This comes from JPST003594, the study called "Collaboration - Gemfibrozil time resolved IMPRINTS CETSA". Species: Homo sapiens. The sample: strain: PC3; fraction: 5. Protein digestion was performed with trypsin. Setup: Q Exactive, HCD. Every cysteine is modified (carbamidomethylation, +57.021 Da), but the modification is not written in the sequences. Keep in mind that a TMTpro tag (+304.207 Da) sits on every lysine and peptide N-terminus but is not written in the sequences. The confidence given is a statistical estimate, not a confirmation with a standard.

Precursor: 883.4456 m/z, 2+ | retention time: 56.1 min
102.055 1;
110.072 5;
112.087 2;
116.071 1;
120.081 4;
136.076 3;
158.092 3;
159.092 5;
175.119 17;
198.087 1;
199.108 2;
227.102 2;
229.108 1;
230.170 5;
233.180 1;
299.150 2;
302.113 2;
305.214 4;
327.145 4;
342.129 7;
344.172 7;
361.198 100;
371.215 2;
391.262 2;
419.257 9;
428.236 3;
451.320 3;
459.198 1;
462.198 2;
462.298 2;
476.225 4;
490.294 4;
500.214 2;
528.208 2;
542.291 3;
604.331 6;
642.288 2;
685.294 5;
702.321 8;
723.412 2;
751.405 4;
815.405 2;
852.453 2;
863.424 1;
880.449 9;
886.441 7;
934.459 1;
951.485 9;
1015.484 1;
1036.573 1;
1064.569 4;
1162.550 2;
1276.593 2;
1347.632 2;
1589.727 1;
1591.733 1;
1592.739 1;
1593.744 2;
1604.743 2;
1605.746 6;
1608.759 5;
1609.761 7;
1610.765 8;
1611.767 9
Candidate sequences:
1) NANFEALPEDWR, secure
Molecular formula: C73[13C]7H117N19[15N]2O24
Mass error: +0.6 ppm
Cleavages seen: 10 of 11
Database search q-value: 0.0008
Protein: Formin-binding protein 4 (FNBP4, Q8N3X1)
Residues: 994-1005
Protein's organism: Homo sapiens
Stretches of unproven order: P8-E9
Marked peaks:
y1 175.119
y2 361.198
y3 476.225
y5 702.321
y6 815.405
y7 886.441
y8 1015.484
y9 1162.550
y10 1276.593
y11 1347.632
b1 419.257
b2 490.294
b3 604.331
b4 751.405
b5 880.449
b6 951.485
b7 1064.569
y1-NH3 158.092
y2-NH3 344.172
y3-NH3 459.198
y5-NH3 685.294
b5-NH3 863.424
b6-NH3 934.459
a1 391.262
a2 462.298
a4 723.412
a5 852.453
a7 1036.573
internal PE-CO 199.108
internal PE 227.102
internal DW 302.113
internal PED 342.129
internal ANFE 462.198
internal PEDW 528.208
imm E 102.055
imm R-NH3 112.087
imm F 120.081
imm W 159.092
intact tag 305.214